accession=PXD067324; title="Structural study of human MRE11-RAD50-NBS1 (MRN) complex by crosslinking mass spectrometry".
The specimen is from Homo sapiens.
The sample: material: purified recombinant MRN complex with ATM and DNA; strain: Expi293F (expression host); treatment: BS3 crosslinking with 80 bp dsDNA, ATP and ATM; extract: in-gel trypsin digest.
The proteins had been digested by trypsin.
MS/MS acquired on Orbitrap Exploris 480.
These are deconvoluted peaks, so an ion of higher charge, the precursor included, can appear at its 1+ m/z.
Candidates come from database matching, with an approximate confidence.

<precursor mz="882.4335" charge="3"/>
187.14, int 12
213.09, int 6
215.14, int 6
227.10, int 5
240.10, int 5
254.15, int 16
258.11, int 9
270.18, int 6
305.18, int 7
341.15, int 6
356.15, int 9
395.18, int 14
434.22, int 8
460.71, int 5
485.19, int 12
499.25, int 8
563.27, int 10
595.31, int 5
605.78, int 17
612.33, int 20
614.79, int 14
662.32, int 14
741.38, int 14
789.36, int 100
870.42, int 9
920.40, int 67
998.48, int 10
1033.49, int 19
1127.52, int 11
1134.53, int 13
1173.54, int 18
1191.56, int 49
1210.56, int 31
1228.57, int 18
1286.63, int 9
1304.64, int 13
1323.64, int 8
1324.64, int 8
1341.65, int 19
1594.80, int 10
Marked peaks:
305.18: y3 +SAK
434.22: y4 +E
563.27: y5 +E
789.36: y7 +PE
395.18: y7(2+)
920.40: y8 +M
460.71: y8(2+)
1033.49: y9 +I
1134.53: y10 +T
1191.56: y11 +G
1304.64: y12 +L
270.18: b2 +[Formyl]-LK
499.25: b4 +ND
612.33: b5 +I
741.38: b6 +E
870.42: b7 +E
998.48: b8 +Q
1127.52: b9 +E
1228.57: b10 +T
614.79: b10(2+)
1341.65: b11 +L
1173.54: y11-H2O
1286.63: y12-H2O
595.31: b5-NH3
1210.56: b10-H2O
605.78: b10-H2O(2+)
1323.64: b11-H2O
662.32: b11-H2O(2+)
1594.80: b14-H2O
187.14: TL-CO internal
215.14: TL internal
227.10: PE internal
240.10: EQ-H2O internal
258.11: EQ internal
356.15: PEE internal
485.19: PEEE internal
1324.64: b11-H2O isotope
Ranked matches:
* [Formyl]-LKNDIEEQETLLGTIMPEEESAK, 75%
* LK[Formyl]NDIEEQETLLGTIMPEEESAK, 10%
The fragments leave the site open.
From protein: DNA repair protein RAD50 (RAD50, Q92878) | Residues: 764-786 | Protein's organism: Homo sapiens